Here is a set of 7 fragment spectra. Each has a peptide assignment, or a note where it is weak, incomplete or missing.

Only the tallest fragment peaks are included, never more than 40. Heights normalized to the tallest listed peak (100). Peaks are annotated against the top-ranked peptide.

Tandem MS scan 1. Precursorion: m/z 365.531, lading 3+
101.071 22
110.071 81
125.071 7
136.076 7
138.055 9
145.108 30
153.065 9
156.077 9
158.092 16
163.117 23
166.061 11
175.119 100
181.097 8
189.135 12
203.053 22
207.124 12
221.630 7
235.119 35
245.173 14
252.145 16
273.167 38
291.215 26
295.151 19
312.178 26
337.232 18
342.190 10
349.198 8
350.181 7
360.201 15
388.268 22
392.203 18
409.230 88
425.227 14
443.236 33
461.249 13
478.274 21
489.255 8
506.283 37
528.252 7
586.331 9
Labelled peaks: 175.119 is y1; 312.178 is y2; 409.230 is y3; 506.283 is y4; 273.167 is b1; 360.201 is b2; 461.249 is b3; 158.092 is y1-NH3; 295.151 is y2-NH3; 392.203 is y3-NH3; 489.255 is y4-NH3; 342.190 is b2-H2O; 443.236 is b3-H2O; 245.173 is a1; 207.124 is internal-PH-CO; 235.119 is internal-PH; 101.071 is immonium Q; 110.071 is immonium H; 145.108 is whole tag
Top candidate: (itraq4)-QSTQPPHR - 99%
Mods: an iTRAQ 4-plex tag on the N-terminus
Backbone bonds with an ion: 7 of 7
From protein: Isoform 7 of Septin-4 (Septin4, P28661-7)

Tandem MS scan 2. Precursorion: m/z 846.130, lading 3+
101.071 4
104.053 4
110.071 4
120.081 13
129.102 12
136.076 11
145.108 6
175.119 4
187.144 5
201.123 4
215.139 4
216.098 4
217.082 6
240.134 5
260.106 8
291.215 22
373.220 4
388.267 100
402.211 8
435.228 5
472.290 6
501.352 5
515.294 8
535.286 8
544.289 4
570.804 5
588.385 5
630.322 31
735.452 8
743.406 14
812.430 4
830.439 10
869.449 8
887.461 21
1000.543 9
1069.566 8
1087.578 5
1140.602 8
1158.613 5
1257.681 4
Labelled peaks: 291.215 is y1; 388.267 is y2; 501.352 is y3; 588.385 is y4; 735.452 is y5; 402.211 is b3; 515.294 is b4; 630.322 is b5; 743.406 is b6; 830.439 is b7; 887.461 is b8; 1000.543 is b9; 1087.578 is b10; 1158.613 is b11; 1257.681 is b12; 812.430 is b7-H2O; 869.449 is b8-H2O; 1069.566 is b10-H2O; 1140.602 is b11-H2O; 201.123 is internal-LS; 216.098 is internal-SQ; 217.082 is internal-DT; 101.071 is immonium Q; 120.081 is immonium F; 145.108 is whole tag
Top candidate: (itraq4)-EGALDLSGLSAVDTSQLFSIPK(itraq4) - 99%
Mods: an iTRAQ 4-plex tag on the N-terminus and an iTRAQ 4-plex tag on K22
Backbone bonds with an ion: 15 of 21
From protein: Phosphoenolpyruvate carboxykinase [GTP], mitochondrial (Pck2, Q8BH04)

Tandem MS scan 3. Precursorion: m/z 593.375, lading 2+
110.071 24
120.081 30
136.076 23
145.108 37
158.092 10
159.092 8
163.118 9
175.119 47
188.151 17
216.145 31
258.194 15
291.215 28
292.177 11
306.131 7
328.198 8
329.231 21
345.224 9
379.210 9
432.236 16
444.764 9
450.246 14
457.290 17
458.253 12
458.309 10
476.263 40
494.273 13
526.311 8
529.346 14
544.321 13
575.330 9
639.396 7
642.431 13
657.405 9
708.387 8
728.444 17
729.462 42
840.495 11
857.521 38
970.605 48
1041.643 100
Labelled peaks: 175.119 is y1; 345.224 is y3; 458.309 is y4; 529.346 is y5; 642.431 is y6; 729.462 is y7; 857.521 is y8; 970.605 is y9; 216.145 is b1; 329.231 is b2; 457.290 is b3; 544.321 is b4; 657.405 is b5; 728.444 is b6; 158.092 is y1-NH3; 328.198 is y3-NH3; 840.495 is y8-NH3; 526.311 is b4-H2O; 639.396 is b5-H2O; 188.151 is a1; 145.108 is whole tag
Top candidate: (itraq4)-ALQSLALGLR - 99%
Mods: an iTRAQ 4-plex tag on the N-terminus
Backbone bonds with an ion: 8 of 9

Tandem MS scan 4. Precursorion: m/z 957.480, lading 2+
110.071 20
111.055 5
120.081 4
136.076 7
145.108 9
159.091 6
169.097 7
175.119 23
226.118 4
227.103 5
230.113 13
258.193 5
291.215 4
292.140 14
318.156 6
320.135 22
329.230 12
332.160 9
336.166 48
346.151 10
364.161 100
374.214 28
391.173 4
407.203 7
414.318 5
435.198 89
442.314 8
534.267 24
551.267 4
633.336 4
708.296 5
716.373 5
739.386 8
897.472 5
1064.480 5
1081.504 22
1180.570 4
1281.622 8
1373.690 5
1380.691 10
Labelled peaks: 175.119 is y1; 110.071 is immonium H; 145.108 is whole tag
Top candidate: (itraq4)-SSEMGIENVILGMPHR - 60%

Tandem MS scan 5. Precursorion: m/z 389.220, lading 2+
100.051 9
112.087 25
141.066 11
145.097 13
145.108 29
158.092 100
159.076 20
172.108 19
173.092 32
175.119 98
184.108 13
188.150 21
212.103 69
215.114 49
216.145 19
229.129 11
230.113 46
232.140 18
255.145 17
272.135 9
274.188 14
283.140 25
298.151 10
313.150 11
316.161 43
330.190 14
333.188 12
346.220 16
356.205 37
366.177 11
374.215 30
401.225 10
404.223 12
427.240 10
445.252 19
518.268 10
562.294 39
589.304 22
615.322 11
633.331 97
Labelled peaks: 175.119 is y1; 232.140 is y2; 333.188 is y3; 404.223 is y4; 562.294 is y6; 216.145 is b1; 374.215 is b3; 445.252 is b4; 158.092 is y1-NH3; 215.114 is y2-NH3; 316.161 is y3-NH3; 356.205 is b3-H2O; 427.240 is b4-H2O; 188.150 is a1; 346.220 is a3; 141.066 is internal-GT-H2O; 145.097 is internal-TA-CO; 159.076 is internal-GT; 173.092 is internal-TA; 212.103 is internal-GTA-H2O; 230.113 is internal-GTA; 112.087 is immonium R-NH3; 145.108 is whole tag
Top candidate: (itraq4)-AGTATGR - 98%
Mods: an iTRAQ 4-plex tag on the N-terminus
Backbone bonds with an ion: 5 of 6
From protein: ATP synthase F(1) complex catalytic subunit beta, mitochondrial (Atp5f1b, P56480)

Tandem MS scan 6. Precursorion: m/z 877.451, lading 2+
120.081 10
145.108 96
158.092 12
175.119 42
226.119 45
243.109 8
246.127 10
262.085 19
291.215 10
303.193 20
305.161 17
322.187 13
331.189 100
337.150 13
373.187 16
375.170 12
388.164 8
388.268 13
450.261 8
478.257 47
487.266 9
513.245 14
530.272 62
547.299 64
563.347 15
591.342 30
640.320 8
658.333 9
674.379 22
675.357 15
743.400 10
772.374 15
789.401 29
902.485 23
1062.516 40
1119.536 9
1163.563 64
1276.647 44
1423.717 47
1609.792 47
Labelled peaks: 175.119 is y1; 322.187 is y2; 547.299 is y4; 675.357 is y5; 789.401 is y6; 902.485 is y7; 1062.516 is y8; 1163.563 is y9; 1276.647 is y10; 1423.717 is y11; 331.189 is b1; 478.257 is b2; 591.342 is b3; 158.092 is y1-NH3; 305.161 is y2-NH3; 530.272 is y4-NH3; 658.333 is y5-NH3; 772.374 is y6-NH3; 674.379 is b4-H2O; 303.193 is a1; 450.261 is a2; 563.347 is a3; 226.119 is internal-QP; 243.109 is internal-NQ; 262.085 is internal-TC(cam); 373.187 is internal-PQF; 375.170 is internal-LTC(cam); 388.164 is internal-C(cam)IN; 120.081 is immonium F; 145.108 is whole tag
Top candidate: (itraq4)-WFLTC(cam)INQPQFR - 99%
Mods: an iTRAQ 4-plex tag on the N-terminus and carbamidomethylation on C5
Backbone bonds with an ion: 10 of 11
From protein: Elongation factor 1-gamma (Eef1g, Q9D8N0)

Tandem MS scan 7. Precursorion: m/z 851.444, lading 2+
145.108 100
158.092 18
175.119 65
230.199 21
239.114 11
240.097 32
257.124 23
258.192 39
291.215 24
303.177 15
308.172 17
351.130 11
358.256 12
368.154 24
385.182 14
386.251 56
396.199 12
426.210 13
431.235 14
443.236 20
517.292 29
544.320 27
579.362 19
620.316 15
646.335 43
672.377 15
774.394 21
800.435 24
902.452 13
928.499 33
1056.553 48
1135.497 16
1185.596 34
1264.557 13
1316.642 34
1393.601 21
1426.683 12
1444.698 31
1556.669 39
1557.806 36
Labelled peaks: 175.119 is y1; 303.177 is y2; 431.235 is y3; 544.320 is y4; 672.377 is y5; 800.435 is y6; 928.499 is y7; 1056.553 is y8; 1185.596 is y9; 1316.642 is y10; 1444.698 is y11; 258.192 is b1; 386.251 is b2; 517.292 is b3; 646.335 is b4; 774.394 is b5; 902.452 is b6; 158.092 is y1-NH3; 1426.683 is y11-H2O; 230.199 is a1; 358.256 is a2; 257.124 is internal-QQ; 385.182 is internal-QQQ; 145.108 is whole tag
Top candidate: (itraq4)-LQMEQQQQLQQR - 99%
Mods: an iTRAQ 4-plex tag on the N-terminus
Backbone bonds with an ion: 11 of 11
From protein: Mitochondrial import receptor subunit TOM22 homolog (Tomm22, Q9CPQ3)

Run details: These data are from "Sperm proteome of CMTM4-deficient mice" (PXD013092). Material from Mus musculus was analysed. Experimental condition: material: sperm; itraq mix: Cmtm4 knockout and wild type. The protease here was trypsin. The peptides were measured on Q Exactive.